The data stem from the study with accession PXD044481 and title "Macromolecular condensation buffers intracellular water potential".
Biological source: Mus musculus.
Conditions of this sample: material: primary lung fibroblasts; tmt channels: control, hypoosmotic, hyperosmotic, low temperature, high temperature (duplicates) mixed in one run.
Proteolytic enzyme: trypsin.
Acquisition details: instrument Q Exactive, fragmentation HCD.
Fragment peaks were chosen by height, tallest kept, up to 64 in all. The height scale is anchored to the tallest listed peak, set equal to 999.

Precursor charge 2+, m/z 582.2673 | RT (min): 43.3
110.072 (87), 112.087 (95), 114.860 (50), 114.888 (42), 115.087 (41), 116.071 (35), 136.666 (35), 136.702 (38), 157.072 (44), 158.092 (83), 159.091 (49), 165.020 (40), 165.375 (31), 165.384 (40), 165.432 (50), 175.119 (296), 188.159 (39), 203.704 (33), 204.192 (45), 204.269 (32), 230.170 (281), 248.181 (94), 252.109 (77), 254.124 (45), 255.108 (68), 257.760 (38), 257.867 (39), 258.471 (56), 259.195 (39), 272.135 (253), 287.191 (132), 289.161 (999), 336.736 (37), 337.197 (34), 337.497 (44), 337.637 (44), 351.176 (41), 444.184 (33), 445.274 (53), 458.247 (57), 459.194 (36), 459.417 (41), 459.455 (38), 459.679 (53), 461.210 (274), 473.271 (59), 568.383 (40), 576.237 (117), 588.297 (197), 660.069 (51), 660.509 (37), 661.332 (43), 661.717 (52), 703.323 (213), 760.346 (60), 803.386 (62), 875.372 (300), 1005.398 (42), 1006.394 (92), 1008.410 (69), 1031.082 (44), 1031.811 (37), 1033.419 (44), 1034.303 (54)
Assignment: [TMT6plex]-GWDDGDNR - near certain
Elemental formula: C45[13C]4H71N14[15N]O18
Calculated monoisotopic mass: 1162.5206 Da
Intensity explained: 62%
Bond coverage: 7 of 7
Protein: Testis-expressed protein 264 homolog (Tex264, E9Q137)
Organism: Mus musculus
Neutral mass: 1162.520 Da
Residues whose order the peaks leave open: none
Fragment assignments: 112.087 Imm-R-17; 158.092 y_1-17; 159.091 Imm-W; 175.119 y_1; 230.170 tag ion; 259.195 a_1; 272.135 y_2-17; 287.191 b_1; 289.161 y_2; 444.184 y_4-17; 445.274 a_2; 461.210 y_4; 473.271 b_2; 576.237 y_5; 588.297 b_3; 703.323 b_4; 760.346 b_5; 875.372 b_6